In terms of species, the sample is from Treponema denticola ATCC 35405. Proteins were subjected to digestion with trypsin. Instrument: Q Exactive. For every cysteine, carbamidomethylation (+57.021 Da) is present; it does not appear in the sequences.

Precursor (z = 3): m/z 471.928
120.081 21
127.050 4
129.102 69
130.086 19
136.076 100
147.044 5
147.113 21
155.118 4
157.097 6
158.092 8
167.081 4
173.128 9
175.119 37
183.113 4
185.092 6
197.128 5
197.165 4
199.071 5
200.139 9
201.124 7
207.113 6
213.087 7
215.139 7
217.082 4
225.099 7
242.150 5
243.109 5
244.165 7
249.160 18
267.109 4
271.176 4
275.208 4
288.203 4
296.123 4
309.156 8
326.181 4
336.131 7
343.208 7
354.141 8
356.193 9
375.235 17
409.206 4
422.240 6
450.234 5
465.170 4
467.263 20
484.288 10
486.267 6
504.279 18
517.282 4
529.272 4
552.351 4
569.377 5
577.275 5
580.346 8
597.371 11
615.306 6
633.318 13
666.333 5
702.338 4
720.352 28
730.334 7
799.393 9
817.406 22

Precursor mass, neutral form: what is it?
It is 1412.762 Da, since (m/z − 1.00728) × 3 gives that value.

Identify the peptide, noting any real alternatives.
KLQNLPSEESLR - 0.99

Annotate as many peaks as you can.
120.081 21 none
127.050 4 none
129.102 69 none
130.086 19 none
136.076 100 none
147.044 5 none
147.113 21 none
155.118 4 none
157.097 6 none
158.092 8 y1-NH3
167.081 4 none
173.128 9 none
175.119 37 y1
183.113 4 none
185.092 6 none
197.128 5 none
197.165 4 none
199.071 5 none
200.139 9 none
201.124 7 none
207.113 6 none
213.087 7 none
215.139 7 none
217.082 4 none
225.099 7 none
242.150 5 none
243.109 5 none
244.165 7 none
249.160 18 none
267.109 4 none
271.176 4 y2-NH3
275.208 4 none
288.203 4 y2
296.123 4 none
309.156 8 none
326.181 4 none
336.131 7 none
343.208 7 none
354.141 8 none
356.193 9 int(LQN)
375.235 17 y3
409.206 4 y7 2+
422.240 6 none
450.234 5 none
465.170 4 none
467.263 20 b4-NH3
484.288 10 b4
486.267 6 y4-H2O
504.279 18 y4
517.282 4 none
529.272 4 none
552.351 4 none
569.377 5 a5
577.275 5 none
580.346 8 b5-NH3
597.371 11 b5
615.306 6 y5-H2O
633.318 13 y5
666.333 5 none
702.338 4 y6-H2O
720.352 28 y6
730.334 7 none
799.393 9 y7-H2O
817.406 22 y7

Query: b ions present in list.
b4 and b5.

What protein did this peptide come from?
Sigma factor regulatory protein, putative (TDE_1123, Q73NM9), residues 116 to 127.

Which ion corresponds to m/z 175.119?
You are looking at y1 at m/z 175.119, which corresponds to the last residue (R), charge 1+.